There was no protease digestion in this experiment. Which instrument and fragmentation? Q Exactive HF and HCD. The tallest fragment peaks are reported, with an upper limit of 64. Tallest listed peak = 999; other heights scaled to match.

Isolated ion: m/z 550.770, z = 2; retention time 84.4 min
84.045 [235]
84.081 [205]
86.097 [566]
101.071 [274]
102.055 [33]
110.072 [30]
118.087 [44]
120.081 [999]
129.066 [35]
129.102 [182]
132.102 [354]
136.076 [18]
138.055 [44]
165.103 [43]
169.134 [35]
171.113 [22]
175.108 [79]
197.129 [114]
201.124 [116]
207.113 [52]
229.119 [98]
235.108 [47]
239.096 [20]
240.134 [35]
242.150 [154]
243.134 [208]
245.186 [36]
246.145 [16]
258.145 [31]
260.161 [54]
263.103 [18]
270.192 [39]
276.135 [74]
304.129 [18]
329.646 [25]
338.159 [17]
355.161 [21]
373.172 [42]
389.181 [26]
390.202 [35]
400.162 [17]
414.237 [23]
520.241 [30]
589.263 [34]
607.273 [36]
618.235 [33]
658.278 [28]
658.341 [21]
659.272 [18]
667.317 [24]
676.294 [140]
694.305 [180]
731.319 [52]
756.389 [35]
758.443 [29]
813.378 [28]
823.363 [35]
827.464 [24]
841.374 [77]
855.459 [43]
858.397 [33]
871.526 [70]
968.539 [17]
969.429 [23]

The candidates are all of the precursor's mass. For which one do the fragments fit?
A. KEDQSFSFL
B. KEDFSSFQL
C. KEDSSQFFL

B fits best. b and y ions with a match: 4 for A, 9 for B and 4 for C.

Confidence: secure, 99%
What each peak is: [(84.045, "immonium E-18"), (84.081, "immonium K-17"), (86.097, "immonium L/I"), (101.071, "immonium Q"), (102.055, "immonium E"), (120.081, "immonium F"), (132.102, "y1"), (207.113, "int. FS-28"), (235.108, "int. FS"), (240.134, "b2-18"), (242.150, "y2-18"), (243.134, "y2-17"), (258.145, "b2"), (260.161, "y2"), (263.103, "int. DF"), (276.135, "int. FQ"), (355.161, "b3-18"), (373.172, "b3"), (390.202, "y3-17"), (520.241, "b4"), (589.263, "b5-18"), (607.273, "b5"), (676.294, "b6-18"), (694.305, "b6"), (813.378, "a7"), (823.363, "b7-18"), (841.374, "b7"), (969.429, "b8")]
Probable co-eluting peptide: VEIEREVLL, charge 2, m/z 550.32; its peaks: b2 229.119, y2 245.186, b6 756.389, y6 758.443, b7 855.459, y7 871.526, b8 968.539